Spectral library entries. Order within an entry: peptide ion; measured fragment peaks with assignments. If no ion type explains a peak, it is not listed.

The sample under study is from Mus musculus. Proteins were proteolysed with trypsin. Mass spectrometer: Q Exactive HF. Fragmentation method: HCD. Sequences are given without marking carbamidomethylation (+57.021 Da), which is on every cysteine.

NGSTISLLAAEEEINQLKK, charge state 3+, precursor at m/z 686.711
129.102;929 "y1-H2O"
144.077;532 "a2"
147.113;497 "y1"
172.072;1000 "b2"
241.093;472 "b3-H2O"
296.197;559 "int. ISL-H2O"
314.208;777 "int. ISL"
356.194;499 "int. INQ"
630.395;796 "y5"
743.478;462 "y6"
872.523;458 "y7"
1001.564;582 "y8"
1130.606;643 "y9"
1201.643;972 "y10"
1272.681;943 "y11"
P(correct): 99%

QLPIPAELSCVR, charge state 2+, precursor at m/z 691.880
214.155;415 "a2"
224.140;155 "b2-H2O"
298.140;129 "int. PAE"
339.203;131 "b3"
466.238;147 "y8++"
634.335;167 "y5"
763.378;169 "y6"
834.415;196 "y7"
931.468;1000 "y8"
1141.605;680 "y10"
P(correct): 99%